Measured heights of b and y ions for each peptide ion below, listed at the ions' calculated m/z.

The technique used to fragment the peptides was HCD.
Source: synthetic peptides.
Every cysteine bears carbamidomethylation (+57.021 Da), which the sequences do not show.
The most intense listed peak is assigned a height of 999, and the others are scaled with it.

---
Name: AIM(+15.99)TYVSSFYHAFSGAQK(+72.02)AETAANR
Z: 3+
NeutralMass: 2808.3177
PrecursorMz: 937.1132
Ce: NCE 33
peak_list:
  175.119: 481  # y1
  185.128: 546  # b2
  289.162: 139  # y2
  332.164: 584  # b3
  360.199: 132  # y3
  431.236: 320  # y4
  433.212: 290  # b4
  532.284: 600  # y5
  661.326: 533  # y6
  732.363: 801  # y7
  815.900: 490  # y15++
  932.480: 451  # y8
  1014.482: 176  # y18++
  1057.998: 320  # y19++
  1060.538: 300  # y9
  1107.532: 724  # y20++
  1131.575: 191  # y10
  1188.597: 651  # y11
  1189.064: 392  # y21++
  1239.588: 443  # y22++
  1275.629: 667  # y12
  1422.697: 918  # y13
  1493.734: 999  # y14
  1630.793: 451  # y15
  1793.857: 152  # y16

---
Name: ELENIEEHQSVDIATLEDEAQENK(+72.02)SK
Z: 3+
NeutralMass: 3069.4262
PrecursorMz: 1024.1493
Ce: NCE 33
peak_list:
  147.113: 240  # y1
  234.145: 434  # y2
  243.134: 387  # b2
  372.177: 182  # b3
  434.261: 592  # y3
  548.304: 706  # y4
  677.346: 653  # y5
  712.320: 518  # b12++
  805.405: 587  # y6
  876.442: 639  # y7
  1005.485: 484  # y8
  1120.512: 969  # y9
  1122.506: 483  # b9
  1249.554: 999  # y10
  1308.607: 215  # b11
  1362.638: 280  # y11
  1423.634: 803  # b12
  1463.686: 303  # y12
  1536.718: 499  # b13

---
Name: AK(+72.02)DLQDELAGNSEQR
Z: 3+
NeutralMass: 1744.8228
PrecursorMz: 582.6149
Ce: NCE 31
peak_list:
  175.119: 999  # y1
  272.160: 321  # b2
  303.178: 199  # y2
  314.669: 23  # b5++
  317.151: 88  # y5++
  372.182: 115  # b6++
  387.187: 191  # b3
  432.220: 92  # y3
  436.703: 75  # b7++
  437.723: 14  # y8++
  500.271: 437  # b4
  519.252: 185  # y4
  628.330: 107  # b5
  633.295: 250  # y5
  690.317: 708  # y6
  743.357: 185  # b6
  761.354: 593  # y7
  872.400: 174  # b7
  874.438: 128  # y8
  985.484: 9  # b8
  1056.521: 9  # b9
  1118.507: 26  # y10
  1227.585: 13  # b11

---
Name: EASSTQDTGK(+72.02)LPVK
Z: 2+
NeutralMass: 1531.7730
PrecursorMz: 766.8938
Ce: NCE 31
peak_list:
  147.113: 306  # y1
  201.087: 259  # b2
  246.181: 59  # y2
  288.119: 117  # b3
  343.234: 999  # y3
  375.151: 27  # b4
  407.755: 6  # y7++
  456.318: 288  # y4
  476.199: 13  # b5
  529.298: 11  # y9++
  579.822: 25  # y10++
  595.780: 1  # b11++
  604.257: 5  # b6
  656.434: 58  # y5
  666.854: 13  # y12++
  713.456: 320  # y6
  719.284: 8  # b7
  814.503: 319  # y7
  820.332: 11  # b8
  877.353: 21  # b9
  929.530: 546  # y8
  1057.589: 319  # y9
  1077.469: 16  # b10
  1158.636: 199  # y10
  1190.554: 5  # b11
  1245.668: 115  # y11
  1332.701: 69  # y12

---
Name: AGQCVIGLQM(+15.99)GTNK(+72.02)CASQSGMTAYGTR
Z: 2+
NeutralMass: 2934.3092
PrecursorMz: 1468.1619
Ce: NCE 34
peak_list:
  333.188: 884  # y3
  496.251: 571  # y4
  567.289: 874  # y5
  856.398: 688  # y8
  1071.489: 749  # y10
  1158.521: 970  # y11
  1229.558: 999  # y12

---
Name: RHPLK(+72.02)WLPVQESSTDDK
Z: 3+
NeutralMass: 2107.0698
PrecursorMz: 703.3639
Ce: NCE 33
peak_list:
  147.113: 230  # y1
  189.087: 39  # y3++
  262.140: 113  # y2
  294.167: 129  # b2
  352.714: 444  # b5++
  445.753: 421  # b6++
  502.295: 315  # b7++
  504.304: 105  # b4
  553.254: 153  # y10++
  565.246: 103  # y5
  652.278: 183  # y6
  704.420: 502  # b5
  781.321: 187  # y7
  890.500: 445  # b6
  909.380: 219  # y8
  1003.584: 441  # b7
  1008.448: 135  # y9
  1105.501: 999  # y10
  1218.585: 75  # y11

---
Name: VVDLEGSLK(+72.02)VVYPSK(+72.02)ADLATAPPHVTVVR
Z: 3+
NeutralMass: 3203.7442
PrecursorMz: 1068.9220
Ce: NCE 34
peak_list:
  175.119: 270  # y1
  199.144: 114  # b2
  314.171: 370  # b3
  452.772: 104  # y8++
  474.303: 83  # y4
  807.484: 100  # y7
  813.435: 43  # b8
  904.536: 999  # y8
  916.007: 76  # y17++
  975.573: 252  # y9
  997.539: 50  # y18++
  1013.551: 58  # b9
  1076.621: 372  # y10
  1147.658: 229  # y11
  1260.742: 138  # y12
  1375.769: 163  # y13
  1446.806: 138  # y14
  1831.007: 164  # y17
  1994.071: 79  # y18

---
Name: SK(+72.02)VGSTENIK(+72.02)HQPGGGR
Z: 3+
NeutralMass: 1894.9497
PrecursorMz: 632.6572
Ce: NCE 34
peak_list:
  175.119: 246  # y1
  288.155: 992  # b2
  289.162: 160  # y3
  346.183: 55  # y4
  387.224: 225  # b3
  443.236: 999  # y5
  444.245: 194  # b4
  454.738: 69  # y8++
  568.302: 102  # y10++
  571.295: 382  # y6
  683.347: 103  # y12++
  708.354: 582  # y7
  726.863: 124  # y13++
  755.374: 782  # y14++
  804.908: 593  # y15++
  908.470: 489  # y8
  1021.554: 153  # y9
  1135.597: 128  # y10

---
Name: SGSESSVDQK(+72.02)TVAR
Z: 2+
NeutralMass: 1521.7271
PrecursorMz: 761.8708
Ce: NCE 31
peak_list:
  145.061: 214  # b2
  175.119: 571  # y1
  232.093: 284  # b3
  246.156: 404  # y2
  345.224: 339  # y3
  361.135: 127  # b4
  445.241: 26  # y7++
  446.272: 490  # y4
  448.167: 88  # b5
  494.775: 14  # y8++
  535.199: 118  # b6
  538.291: 45  # y9++
  539.238: 12  # b10++
  581.807: 47  # y10++
  634.268: 29  # b7
  646.388: 392  # y5
  749.295: 55  # b8
  774.447: 368  # y6
  889.474: 999  # y7
  988.542: 434  # y8
  1075.574: 648  # y9
  1077.469: 35  # b10
  1162.606: 729  # y10
  1277.586: 3  # b12
  1291.649: 48  # y11

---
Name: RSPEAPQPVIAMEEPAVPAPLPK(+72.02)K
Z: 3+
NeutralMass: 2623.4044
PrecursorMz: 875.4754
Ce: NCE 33
peak_list:
  147.113: 301  # y1
  347.229: 123  # y2
  383.696: 118  # b7++
  411.758: 115  # y7++
  444.282: 748  # y3
  481.756: 245  # b9++
  538.298: 289  # b10++
  541.273: 155  # b5
  573.817: 176  # b11++
  654.419: 379  # y5
  766.384: 593  # b7
  822.508: 999  # y7
  962.505: 200  # b9
  1075.589: 249  # b10
  1089.667: 669  # y10
  1139.599: 151  # b22++
  1535.752: 277  # b14

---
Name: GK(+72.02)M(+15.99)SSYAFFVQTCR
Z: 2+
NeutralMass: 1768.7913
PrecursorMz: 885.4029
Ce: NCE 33
peak_list:
  175.119: 361  # y1
  258.145: 999  # b2
  405.180: 229  # b3
  492.212: 80  # b4

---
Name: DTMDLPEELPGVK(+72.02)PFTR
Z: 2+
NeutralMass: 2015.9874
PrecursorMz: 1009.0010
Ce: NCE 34
peak_list:
  175.119: 91  # y1
  217.082: 183  # b2
  276.167: 16  # y2
  348.122: 81  # b3
  463.149: 274  # b4
  487.277: 43  # y8++
  520.288: 261  # y4
  576.233: 50  # b5
  720.404: 140  # y5
  876.494: 49  # y7
  931.371: 31  # b8
  973.547: 999  # y8
  1044.455: 17  # b9
  1086.631: 195  # y9
  1215.673: 101  # y10
  1344.716: 57  # y11
  1441.769: 754  # y12
  1554.853: 19  # y13
  1669.880: 15  # y14